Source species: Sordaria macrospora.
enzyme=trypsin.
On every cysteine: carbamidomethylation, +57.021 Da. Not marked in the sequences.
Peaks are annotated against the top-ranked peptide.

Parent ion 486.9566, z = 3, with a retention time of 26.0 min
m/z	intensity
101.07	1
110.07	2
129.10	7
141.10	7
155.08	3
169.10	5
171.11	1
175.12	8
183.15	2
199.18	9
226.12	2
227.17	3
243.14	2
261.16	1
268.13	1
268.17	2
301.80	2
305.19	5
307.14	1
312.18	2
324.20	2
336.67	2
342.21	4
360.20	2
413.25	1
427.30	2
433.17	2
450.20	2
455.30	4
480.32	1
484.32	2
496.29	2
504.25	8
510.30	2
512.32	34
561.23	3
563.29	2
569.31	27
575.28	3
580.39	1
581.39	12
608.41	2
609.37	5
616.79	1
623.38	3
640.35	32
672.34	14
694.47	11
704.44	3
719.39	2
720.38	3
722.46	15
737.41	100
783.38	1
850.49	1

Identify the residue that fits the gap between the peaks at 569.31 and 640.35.
Observed difference: 71.04. Matching residue: alanine (A). Residue mass: 71.04.

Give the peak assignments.
mz,ion
110.07,imm. H
141.10,PA-CO internal
155.08,GP internal
169.10,PA internal
171.11,LG internal
175.12,y1
226.12,b3-NH3
243.14,b3
268.17,LGP internal
305.19,b7++
312.18,y2
324.20,b4-H2O
342.21,b4
360.20,y7-H2O++
427.30,a5
455.30,b5
484.32,a6
512.32,b6
563.29,PAGSLH internal
569.31,y5
609.37,b7
640.35,y6
704.44,b8-H2O
719.39,y7-H2O
720.38,y7-NH3
722.46,b8
737.41,y7
850.49,y8

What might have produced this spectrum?
GGKVLGPLPAGSLHR
Confidence: very high, 99%
Runners-up: n/a

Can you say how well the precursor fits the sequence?
The theoretical value, m/z 486.9562, yields a relative error of +0.9 ppm.

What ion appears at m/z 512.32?
m/z 512.32 represents b6, namely the first 6 residues (GGKVLG), charge 1+.

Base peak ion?
At m/z 737.41: y7, corresponding to the last 7 residues (PAGSLHR), charge 1+.